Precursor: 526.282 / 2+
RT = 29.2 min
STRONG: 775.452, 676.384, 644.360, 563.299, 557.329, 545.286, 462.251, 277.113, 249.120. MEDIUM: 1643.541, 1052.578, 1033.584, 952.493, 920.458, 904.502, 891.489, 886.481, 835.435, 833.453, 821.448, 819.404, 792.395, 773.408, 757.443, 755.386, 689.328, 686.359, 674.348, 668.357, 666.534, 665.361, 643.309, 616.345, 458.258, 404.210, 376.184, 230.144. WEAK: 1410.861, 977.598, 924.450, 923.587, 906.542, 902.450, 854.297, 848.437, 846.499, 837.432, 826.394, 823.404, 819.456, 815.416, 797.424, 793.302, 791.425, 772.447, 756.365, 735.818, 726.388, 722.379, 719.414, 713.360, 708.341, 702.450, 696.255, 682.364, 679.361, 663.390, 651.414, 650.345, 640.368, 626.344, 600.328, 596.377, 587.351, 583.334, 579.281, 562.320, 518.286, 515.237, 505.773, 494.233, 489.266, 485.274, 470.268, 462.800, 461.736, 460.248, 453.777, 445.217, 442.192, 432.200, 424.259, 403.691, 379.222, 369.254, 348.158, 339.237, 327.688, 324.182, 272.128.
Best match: FEVITKDSL (95%)
Mods: none; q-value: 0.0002; Protein: Endoplasmic reticulum aminopeptidase 2 (ERAP2, Q6P179); Residues: 422-430; Measured neutral mass: 1050.549 Da; Stretches of unproven order: K6-S8
Annotation: 462.251 (y4); 563.299 (y5); 676.384 (y6); 775.452 (y7); 904.502 (y8); 277.113 (b2); 376.184 (b3); 489.266 (b4); 920.458 (b8); 545.286 (y5-H2O); 757.443 (y7-H2O); 379.222 (y7-H2O++); 886.481 (y8-H2O); 815.416 (b7-H2O); 902.450 (b8-H2O); 249.120 (a2); 230.144 (internal TK); 432.200 (internal TKDS); 458.258 (internal ITKD)

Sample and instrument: Source organism: Homo sapiens. The sample: material: pleural effusion cells; clinical group: epithelioid malignant pleural mesothelioma; extract: HLA class I peptides (W6/32 immunoprecipitation). The analysis was done without digesting the sample with a protease. The instrument was Bruker Daltonics timsTOF series.